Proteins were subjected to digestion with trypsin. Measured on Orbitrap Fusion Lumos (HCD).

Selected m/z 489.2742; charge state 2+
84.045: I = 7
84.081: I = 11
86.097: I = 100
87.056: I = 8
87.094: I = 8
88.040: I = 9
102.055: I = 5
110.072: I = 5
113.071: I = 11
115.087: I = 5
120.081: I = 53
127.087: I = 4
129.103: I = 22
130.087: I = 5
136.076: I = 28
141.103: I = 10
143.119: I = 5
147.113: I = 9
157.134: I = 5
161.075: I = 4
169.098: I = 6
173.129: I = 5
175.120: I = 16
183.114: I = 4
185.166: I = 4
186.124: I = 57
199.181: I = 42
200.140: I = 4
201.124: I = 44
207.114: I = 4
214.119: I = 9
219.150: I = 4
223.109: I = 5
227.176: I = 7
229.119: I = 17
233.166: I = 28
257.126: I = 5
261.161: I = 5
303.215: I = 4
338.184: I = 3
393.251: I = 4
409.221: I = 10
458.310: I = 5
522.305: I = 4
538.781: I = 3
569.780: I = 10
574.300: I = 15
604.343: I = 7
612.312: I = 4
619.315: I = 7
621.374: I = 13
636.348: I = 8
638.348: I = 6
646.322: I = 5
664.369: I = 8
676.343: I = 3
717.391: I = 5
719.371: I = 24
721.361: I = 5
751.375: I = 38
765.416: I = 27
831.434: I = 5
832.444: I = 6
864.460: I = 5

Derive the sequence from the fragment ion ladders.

The 2+ precursor at m/z 489.2742 corresponds to a neutral mass of 976.534 Da.

In the y series, reading runs from the C-terminus and begins at water plus a proton (19.018):
y1 175.120: +156.102 = R
y2 338.184: +163.064 = Y
y3 409.221: +71.037 = A
y4 522.305: +113.084 = L/I
y5 636.348: +114.043 = N
y6 751.375: +115.027 = D
y7 864.460: +113.085 = L/I
From the end of the y ladder to the whole peptide (MH+): 113.08 = L/I

The assignment is LIDNIAYR, and calculation gives its mass as 976.534 Da. The masses do not tell L from I, so that choice is not read from the ladders.

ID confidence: 99%
Labelled peaks: immonium L/I = 86.097, immonium N = 87.056, immonium D = 88.040, immonium Y = 136.076, y1 = 175.120, a2 = 199.181, b2 = 227.176, y2 = 338.184, y3 = 409.221, y4 = 522.305, y5 = 636.348, y6 = 751.375, y7 = 864.460